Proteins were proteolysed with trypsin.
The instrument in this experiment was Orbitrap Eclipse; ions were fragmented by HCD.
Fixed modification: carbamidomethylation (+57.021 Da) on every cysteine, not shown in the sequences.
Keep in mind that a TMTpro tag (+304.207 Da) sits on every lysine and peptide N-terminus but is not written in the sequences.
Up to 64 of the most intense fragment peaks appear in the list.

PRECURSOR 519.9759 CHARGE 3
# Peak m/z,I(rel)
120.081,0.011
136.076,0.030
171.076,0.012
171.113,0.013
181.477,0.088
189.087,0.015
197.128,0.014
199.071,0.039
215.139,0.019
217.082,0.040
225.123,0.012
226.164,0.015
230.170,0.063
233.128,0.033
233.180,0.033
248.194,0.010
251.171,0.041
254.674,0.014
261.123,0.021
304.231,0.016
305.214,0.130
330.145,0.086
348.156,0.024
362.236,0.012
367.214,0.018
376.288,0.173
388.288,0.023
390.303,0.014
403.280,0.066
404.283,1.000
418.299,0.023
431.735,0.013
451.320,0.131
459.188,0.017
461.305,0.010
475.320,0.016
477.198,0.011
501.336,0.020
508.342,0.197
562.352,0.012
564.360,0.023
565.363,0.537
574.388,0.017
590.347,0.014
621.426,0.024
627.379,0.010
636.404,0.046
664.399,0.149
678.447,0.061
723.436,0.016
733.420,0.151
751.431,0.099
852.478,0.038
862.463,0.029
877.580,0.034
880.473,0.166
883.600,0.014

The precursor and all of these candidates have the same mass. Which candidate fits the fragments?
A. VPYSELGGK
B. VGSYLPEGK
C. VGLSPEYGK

VPYSELGGK, candidate A.

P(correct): 99%
Ion assignments:
y1: 451.320
y1 2+: 226.164
y2: 508.342
y2 2+: 254.674
y3: 565.363
y4: 678.447
b1: 404.283
b2: 501.336
b3: 664.399
b4: 751.431
b5: 880.473
b4-H2O: 733.420
b5-H2O: 862.463
a1: 376.288
a3: 636.404
a4: 723.436
a5: 852.478
LG internal: 171.113
SE-CO internal: 189.087
SE-H2O internal: 199.071
SE internal: 217.082
PY-CO internal: 233.128
PY internal: 261.123
PYS-H2O internal: 330.145
PYS internal: 348.156
PYSE internal: 477.198
Imm-Y: 136.076
tag ion: 305.214